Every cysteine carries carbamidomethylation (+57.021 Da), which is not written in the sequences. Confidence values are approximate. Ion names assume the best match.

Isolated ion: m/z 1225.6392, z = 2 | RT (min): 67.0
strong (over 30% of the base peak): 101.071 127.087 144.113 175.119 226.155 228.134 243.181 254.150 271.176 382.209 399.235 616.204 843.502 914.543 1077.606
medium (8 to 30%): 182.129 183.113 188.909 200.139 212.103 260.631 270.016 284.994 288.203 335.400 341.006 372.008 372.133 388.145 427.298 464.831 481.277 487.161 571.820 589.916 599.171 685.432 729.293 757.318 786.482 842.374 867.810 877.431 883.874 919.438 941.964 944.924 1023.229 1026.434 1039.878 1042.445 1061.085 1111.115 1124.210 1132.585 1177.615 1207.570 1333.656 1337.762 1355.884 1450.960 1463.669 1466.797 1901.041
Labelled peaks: 175.119 [y1 +R], 288.203 [y2 +L], 685.432 [y6], 786.482 [y7 +T], 843.502 [y8 +G], 914.543 [y9 +A], 1077.606 [y10 +Y], 1337.762 [y12 +IF], 1466.797 [y13 +E], 271.176 [b2 +[Carbamyl]-KV], 399.235 [b3 +Q], 919.438 [y16-H2O++], 254.150 [b2-NH3], 382.209 [b3-NH3], 481.277 [b4-NH3], 144.113 [a1], 243.181 [a2], 200.139 [internal VQ-CO], 212.103 [internal PN], 228.134 [internal VQ], 372.133 [internal PNC], 487.161 [internal PNCD], 616.204 [internal PNCDE], 101.071 [Imm-Q]
Possible sequences:
#1 [Carbamyl]-KVQVPNCDEIFYAGTGNLLLR (likely, 65%)
#2 K[Carbamyl]VQVPNCDEIFYAGTGNLLLR (long shot, 25%)
Organism: Homo sapiens

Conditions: The sample originates from Homo sapiens. Sample details: clinical group: histologically normal; time: adult; material: CD4+ T cells; extract: SDS-PAGE gel protein fractionation; method: gel fractionation, LTQ Orbitrap Velos; fraction: 37. Digestion of the proteins employed trypsin. The peptide ions were fragmented by HCD.